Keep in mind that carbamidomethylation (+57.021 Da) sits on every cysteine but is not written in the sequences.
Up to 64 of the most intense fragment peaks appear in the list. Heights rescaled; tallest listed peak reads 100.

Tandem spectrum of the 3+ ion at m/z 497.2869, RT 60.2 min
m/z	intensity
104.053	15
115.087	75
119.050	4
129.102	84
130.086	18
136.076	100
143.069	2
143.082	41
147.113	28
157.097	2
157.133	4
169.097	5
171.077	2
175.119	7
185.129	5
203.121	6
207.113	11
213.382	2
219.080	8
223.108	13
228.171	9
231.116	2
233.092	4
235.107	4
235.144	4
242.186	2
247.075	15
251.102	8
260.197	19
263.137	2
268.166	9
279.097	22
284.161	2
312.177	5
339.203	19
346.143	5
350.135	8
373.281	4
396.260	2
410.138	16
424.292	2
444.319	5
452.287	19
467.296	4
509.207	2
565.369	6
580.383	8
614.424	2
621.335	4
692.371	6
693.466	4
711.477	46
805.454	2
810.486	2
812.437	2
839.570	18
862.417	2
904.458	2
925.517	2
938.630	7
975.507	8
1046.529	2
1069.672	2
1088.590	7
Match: AAYDMVKPAVAIIK, 0.98
Modified residues: none
Elemental formula: C69H116N16O18S
Precursor mass error: +1.0 ppm
Measured neutral mass: 1488.839 Da
Residues the ladder does not order: Y3-D4, M5-V6, A9-V10
Annotated peaks: {"104.053": "M immonium", "115.087": "a2", "129.102": "y1-18", "130.086": "y1-17", "136.076": "Y immonium", "143.082": "b2", "147.113": "y1", "157.133": "internal AI-28", "169.097": "internal PA", "185.129": "internal AI", "203.121": "internal MV-28", "207.113": "internal AY-28", "219.080": "internal DM-28", "228.171": "internal VK", "231.116": "internal MV", "235.107": "internal AY", "242.186": "y2-18", "247.075": "internal DM", "251.102": "internal YD-28", "260.197": "y2", "268.166": "internal PAV", "279.097": "internal YD", "339.203": "internal PAVA", "346.143": "internal DMV", "350.135": "internal AYD", "373.281": "y3", "396.260": "internal VKPA", "410.138": "internal YDM", "444.319": "y4", "452.287": "internal PAVAI", "509.207": "internal YDMV", "565.369": "internal PAVAII", "614.424": "y6", "711.477": "y7", "839.570": "y8", "1046.529": "b10", "1069.672": "y10"}

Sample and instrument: The sample originates from Microbacterium sp. Recorded for this sample: strain: HG3. The digesting enzyme was trypsin. Run on Q Exactive HF.